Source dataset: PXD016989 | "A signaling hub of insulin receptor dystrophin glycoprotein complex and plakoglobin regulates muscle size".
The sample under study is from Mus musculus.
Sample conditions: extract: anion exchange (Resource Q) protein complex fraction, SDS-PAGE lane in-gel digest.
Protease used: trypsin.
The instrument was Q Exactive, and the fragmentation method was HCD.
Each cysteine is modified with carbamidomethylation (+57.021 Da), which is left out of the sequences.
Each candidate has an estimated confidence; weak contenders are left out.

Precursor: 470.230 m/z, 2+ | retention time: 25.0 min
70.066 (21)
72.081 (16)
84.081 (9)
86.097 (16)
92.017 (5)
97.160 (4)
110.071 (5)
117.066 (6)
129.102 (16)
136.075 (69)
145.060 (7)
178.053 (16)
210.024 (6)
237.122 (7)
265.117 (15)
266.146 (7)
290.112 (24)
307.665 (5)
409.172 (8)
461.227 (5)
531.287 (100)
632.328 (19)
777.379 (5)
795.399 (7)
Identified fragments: 531.287 y(5); 266.146 y(5)^2+; 632.328 y(6) +T; 795.399 y(7) +Y; 145.060 b(2) +GS; 409.172 b(4) +YT; 307.665 y(6)-H2O^2+; 777.379 y(7)-H2O; 290.112 b(3)-H2O; 117.066 a(2); 461.227 precursor-H2O^2+; 237.122 int(YT-CO); 265.117 int(YT); 70.066 imm P; 136.075 imm Y
Top candidate: GSYTPTGTR [0.90]
Molecular formula: C39H62N12O15
Theoretical neutral mass: 938.4458 Da
Cleavages seen: 3 of 8
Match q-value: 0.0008
Source protein: Delta-sarcoglycan (Sgcd, P82347)
Protein positions: 248-256
Species: Mus musculus
Residues the ladder does not order: G1-S2, P5-R9